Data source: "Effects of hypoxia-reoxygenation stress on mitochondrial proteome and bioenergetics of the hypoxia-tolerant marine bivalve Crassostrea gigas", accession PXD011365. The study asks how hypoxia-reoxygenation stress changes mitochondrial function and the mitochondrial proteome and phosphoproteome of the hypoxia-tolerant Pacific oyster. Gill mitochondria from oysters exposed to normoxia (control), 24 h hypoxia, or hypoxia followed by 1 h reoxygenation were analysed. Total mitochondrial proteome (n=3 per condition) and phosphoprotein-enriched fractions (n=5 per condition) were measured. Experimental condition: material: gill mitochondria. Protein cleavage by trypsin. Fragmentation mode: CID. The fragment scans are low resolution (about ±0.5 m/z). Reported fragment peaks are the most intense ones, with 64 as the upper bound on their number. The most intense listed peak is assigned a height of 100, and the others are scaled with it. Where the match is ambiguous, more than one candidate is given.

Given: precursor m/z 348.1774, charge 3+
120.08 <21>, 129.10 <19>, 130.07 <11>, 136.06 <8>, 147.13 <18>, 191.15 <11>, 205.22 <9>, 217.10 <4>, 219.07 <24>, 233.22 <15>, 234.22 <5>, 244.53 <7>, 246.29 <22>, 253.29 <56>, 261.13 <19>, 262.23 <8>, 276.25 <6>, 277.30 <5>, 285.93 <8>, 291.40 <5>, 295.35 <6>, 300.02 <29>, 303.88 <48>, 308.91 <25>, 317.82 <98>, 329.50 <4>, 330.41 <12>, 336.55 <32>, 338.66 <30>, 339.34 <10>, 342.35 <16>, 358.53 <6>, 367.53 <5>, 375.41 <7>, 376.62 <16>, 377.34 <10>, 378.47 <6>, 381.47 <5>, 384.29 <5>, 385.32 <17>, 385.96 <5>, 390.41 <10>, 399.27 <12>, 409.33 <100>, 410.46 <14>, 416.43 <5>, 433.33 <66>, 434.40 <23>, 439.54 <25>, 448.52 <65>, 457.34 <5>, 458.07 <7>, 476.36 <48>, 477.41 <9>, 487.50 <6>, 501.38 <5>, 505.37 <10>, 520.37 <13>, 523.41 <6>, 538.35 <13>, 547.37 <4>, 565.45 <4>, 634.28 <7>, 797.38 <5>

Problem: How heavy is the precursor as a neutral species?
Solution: Using (m/z − 1.00728) × 3, the mass is 1041.510 Da.

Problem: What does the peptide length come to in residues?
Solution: The peptide is 8 residues long.

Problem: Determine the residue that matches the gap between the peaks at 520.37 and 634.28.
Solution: That is a gap of 113.91, so it matches asparagine (N) (residue mass 114.04).

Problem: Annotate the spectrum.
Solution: 120.08 = imm F; 129.10 = y1-H2O; 136.06 = imm Y; 147.13 = y1; 205.22 = y3 2+; 246.29 = y2; 308.91 = b5-H2O 2+; 317.82 = b5 2+; 342.35 = prec-H2O 3+; 377.34 = a3; 390.41 = b6-H2O 2+; 399.27 = b6 2+; 409.33 = y3; 410.46 = y3 isotope; 458.07 = y7 2+; 520.37 = b4; 523.41 = y4; 634.28 = b5; 797.38 = b6

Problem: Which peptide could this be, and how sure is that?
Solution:
#1 KEFDNYVK, high, 99%